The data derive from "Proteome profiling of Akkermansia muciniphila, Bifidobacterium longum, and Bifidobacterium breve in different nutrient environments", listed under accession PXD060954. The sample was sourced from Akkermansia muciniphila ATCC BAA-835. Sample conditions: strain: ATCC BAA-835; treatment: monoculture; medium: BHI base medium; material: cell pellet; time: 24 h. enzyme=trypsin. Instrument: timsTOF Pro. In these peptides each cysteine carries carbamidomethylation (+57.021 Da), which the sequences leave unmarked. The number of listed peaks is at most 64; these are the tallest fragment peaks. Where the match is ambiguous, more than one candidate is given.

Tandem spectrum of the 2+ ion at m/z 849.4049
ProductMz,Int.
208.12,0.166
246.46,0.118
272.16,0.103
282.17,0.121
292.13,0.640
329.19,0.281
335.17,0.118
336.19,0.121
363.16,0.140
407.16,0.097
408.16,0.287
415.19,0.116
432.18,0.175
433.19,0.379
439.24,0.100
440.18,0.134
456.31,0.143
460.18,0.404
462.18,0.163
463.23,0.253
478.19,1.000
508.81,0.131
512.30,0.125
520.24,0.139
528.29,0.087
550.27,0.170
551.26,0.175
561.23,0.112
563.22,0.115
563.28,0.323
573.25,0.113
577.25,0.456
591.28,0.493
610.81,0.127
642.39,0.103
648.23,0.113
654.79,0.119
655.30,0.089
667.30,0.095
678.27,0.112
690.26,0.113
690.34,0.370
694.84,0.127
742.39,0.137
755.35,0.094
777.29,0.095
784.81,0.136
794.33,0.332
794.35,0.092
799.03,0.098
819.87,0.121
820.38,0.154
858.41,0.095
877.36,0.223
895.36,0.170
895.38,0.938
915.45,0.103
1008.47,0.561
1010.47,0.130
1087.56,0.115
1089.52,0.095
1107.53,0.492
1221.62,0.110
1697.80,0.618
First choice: AYGADIVLTEDSQGMK (confidence 0.99)
Formula: C72H116N18O27S
Calculated monoisotopic mass: 1696.7978 Da
Intensity explained: 52%
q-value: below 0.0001
Protein's organism: Akkermansia muciniphila
Observed mass: 1696.795 Da
What each peak is: 463.23 [y4], 550.27 [y5], 794.33 [y7], 895.38 [y8], 1008.47 [y9], 1107.53 [y10], 610.81 [y11++], 292.13 [b3], 478.19 [b5], 591.28 [b6], 690.34 [b7], 877.36 [y8-H2O], 1089.52 [y10-H2O], 694.84 [y13-H2O++], 460.18 [b5-H2O], 563.28 [a6], 1697.80 [prec]